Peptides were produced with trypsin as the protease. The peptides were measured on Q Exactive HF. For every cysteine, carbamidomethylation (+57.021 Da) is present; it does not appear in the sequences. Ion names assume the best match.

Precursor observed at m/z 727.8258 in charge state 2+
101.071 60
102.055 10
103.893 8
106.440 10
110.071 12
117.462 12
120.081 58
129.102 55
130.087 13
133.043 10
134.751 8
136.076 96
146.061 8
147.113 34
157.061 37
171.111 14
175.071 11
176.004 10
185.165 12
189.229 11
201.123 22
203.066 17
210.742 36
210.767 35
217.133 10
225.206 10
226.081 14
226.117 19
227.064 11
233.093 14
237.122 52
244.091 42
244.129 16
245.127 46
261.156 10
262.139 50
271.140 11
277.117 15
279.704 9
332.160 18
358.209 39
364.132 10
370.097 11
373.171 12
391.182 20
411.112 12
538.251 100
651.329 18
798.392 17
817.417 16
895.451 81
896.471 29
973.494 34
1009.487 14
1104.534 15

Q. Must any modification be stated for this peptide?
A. Modified: yes (formylation on S11).

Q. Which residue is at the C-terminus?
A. K, that is, lysine.

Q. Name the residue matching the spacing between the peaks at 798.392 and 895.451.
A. With a residue mass of 97.053, proline (P) matches the gap of 97.059.

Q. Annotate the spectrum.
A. y1+ at 147.113 | y2+ at 262.139 | y3+ at 391.182 | y4+ at 538.251 | y5+ at 651.329 | y6+ at 798.392 | y7+ at 895.451 | y8+ at 1009.487 | b2+ at 203.066 | y1-H2O+ at 129.102 | y1-NH3+ at 130.087 | y2-H2O+ at 244.129 | y3-H2O+ at 373.171 | a2+ at 175.071 | internal PFI at 358.209 | imm Q at 101.071 | imm E at 102.055 | imm F at 120.081

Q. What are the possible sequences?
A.
* SDQDNPFIFES[Formyl]K, probable, 90%

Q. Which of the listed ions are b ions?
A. b2.

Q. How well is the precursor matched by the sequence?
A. Error in ppm: +0.6 (calculated m/z 727.8253).

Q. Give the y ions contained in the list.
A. y1, y2, y3, y4, y5, y6, y7 and y8.

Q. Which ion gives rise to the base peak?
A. m/z 538.251 is y4+: the last 4 residues (FESK), charge 1+.